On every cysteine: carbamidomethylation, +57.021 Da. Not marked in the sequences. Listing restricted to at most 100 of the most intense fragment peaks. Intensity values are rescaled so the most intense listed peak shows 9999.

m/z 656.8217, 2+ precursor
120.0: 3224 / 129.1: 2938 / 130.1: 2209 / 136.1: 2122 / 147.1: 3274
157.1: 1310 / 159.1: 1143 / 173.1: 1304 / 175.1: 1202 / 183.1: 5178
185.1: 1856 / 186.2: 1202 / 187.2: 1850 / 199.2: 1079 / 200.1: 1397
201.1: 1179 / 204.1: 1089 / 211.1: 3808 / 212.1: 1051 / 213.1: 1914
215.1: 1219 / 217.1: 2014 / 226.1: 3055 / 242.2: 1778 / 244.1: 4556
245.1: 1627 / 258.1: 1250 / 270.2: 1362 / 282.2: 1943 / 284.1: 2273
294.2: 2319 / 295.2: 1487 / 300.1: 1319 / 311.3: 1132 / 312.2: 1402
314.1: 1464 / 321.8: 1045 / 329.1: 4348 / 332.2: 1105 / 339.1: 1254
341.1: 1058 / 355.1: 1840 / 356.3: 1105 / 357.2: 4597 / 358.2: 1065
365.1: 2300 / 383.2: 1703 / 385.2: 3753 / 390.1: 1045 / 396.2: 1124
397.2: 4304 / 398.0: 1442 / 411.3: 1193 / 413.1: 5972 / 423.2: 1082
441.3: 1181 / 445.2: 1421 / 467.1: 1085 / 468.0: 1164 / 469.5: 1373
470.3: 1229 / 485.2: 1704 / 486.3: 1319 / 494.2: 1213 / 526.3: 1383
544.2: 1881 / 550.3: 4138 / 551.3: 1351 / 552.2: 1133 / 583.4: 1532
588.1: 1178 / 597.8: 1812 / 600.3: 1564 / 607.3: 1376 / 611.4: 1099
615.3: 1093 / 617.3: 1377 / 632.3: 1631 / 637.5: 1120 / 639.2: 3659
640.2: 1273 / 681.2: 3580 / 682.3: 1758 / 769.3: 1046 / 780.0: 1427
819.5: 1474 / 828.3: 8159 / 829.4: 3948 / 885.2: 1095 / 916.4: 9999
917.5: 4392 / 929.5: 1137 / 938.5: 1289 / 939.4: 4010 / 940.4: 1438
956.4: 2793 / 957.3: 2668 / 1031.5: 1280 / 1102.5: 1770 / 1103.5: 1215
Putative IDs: {"(+27.99)-TNLQFMGQAFK": "80%"}
Peak annotations:
147.1 y(1)
294.2 y(2)
365.1 y(3)
550.3 y(5)
681.2 y(6)
341.1 y(6)++
828.3 y(7)
956.4 y(8)
244.1 b(2)
357.2 b(3)
485.2 b(4)
632.3 b(5)
129.1 y(1)-H2O
226.1 b(2)-H2O
339.1 b(3)-H2O
467.1 b(4)-H2O
615.3 b(5)-NH3
329.1 a(3)
120.0 immonium F
358.2 b(3) isotope
551.3 y(5) isotope
682.3 y(6) isotope
829.4 y(7) isotope

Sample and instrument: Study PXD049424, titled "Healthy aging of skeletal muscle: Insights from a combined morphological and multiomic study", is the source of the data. The sample analysed here came from Homo sapiens. Experimental condition: material: skeletal muscle biopsy; clinical group: healthy (no neuromuscular disorder); extract: whole tissue protein lysate, tryptic digest. The proteins had been digested by trypsin. Fragmentation: HCD; instrument: Orbitrap Fusion Lumos. Fragment tolerance: 0.5 m/z.